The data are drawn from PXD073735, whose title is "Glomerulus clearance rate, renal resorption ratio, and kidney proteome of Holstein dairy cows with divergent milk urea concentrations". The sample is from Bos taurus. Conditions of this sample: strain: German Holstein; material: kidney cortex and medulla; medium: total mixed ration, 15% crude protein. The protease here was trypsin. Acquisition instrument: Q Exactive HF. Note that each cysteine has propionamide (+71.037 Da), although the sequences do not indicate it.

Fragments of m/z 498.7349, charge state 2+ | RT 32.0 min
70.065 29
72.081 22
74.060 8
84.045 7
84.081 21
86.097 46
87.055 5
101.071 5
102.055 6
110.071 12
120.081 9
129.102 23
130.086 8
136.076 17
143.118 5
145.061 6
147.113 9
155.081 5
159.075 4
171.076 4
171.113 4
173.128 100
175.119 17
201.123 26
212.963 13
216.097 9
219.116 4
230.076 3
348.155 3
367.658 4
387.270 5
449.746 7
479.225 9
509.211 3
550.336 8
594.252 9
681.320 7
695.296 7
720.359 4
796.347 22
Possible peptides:
- SITTDNW[Dioxidation]K, 90%
Chemical formula: C42H65N11O17
Precursor error: -0.7 ppm
Matched intensity: 58%
Bonds covered: 5 of 7
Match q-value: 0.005
Protein match: Leukotriene A-4 hydrolase (LTA4H, Q3SZH7)
Protein positions: 419-426
Peak annotations: 173.128 = a2, 86.097 = Imm-L/I, 201.123 = b2, 129.102 = y1-H2O, 796.347 = y6, 84.081 = Imm-K-NH3, 479.225 = y3, 147.113 = y1, 594.252 = y4, 130.086 = y1-NH3, 74.060 = Imm-T, 695.296 = y5, 87.055 = Imm-N, 348.155 = y5 2+, 230.076 = internal DN